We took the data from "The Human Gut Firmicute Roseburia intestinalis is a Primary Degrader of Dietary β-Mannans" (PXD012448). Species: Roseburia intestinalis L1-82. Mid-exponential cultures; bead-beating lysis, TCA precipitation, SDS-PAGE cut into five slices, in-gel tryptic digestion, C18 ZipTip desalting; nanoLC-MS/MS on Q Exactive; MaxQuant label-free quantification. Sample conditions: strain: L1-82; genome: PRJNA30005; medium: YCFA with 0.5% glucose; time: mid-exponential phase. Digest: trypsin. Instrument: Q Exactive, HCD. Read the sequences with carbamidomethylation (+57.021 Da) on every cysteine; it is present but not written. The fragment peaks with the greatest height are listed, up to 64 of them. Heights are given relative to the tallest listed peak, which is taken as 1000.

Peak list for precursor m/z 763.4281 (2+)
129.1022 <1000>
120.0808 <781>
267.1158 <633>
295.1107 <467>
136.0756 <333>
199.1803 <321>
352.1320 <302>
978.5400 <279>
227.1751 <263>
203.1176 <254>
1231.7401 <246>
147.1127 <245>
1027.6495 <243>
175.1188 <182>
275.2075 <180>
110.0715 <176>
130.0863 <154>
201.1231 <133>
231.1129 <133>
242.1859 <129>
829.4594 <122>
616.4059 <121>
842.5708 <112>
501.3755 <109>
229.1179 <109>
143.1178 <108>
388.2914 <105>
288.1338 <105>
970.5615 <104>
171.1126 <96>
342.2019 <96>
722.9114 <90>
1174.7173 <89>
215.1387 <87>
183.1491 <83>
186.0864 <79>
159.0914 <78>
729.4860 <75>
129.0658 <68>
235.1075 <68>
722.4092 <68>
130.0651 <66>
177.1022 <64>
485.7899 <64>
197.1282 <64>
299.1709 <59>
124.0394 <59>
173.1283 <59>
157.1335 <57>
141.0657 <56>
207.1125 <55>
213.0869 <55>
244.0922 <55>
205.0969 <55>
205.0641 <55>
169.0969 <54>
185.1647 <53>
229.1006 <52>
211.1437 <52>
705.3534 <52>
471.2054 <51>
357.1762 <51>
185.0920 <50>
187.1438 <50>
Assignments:
147.11,y1
275.21,y2
388.29,y3
501.38,y4
616.41,y5
729.49,y6
842.57,y7
1027.65,y9
1174.72,y10
1231.74,y11
295.11,b2
352.13,b3
129.10,y1-H2O
130.09,y1-NH3
231.11,b2-CH4SO
288.13,b3-CH4SO
267.12,a2
299.17,internal GQL
342.20,internal LID
120.08,F immonium
Hits:
#1 M(ox)FGFGQLIDILKK	high, 99%
Precursor mass error: +2.8 ppm | Share of listed intensity explained: 54% | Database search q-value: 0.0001 | Species: Roseburia intestinalis | Observed mass: 1524.842 Da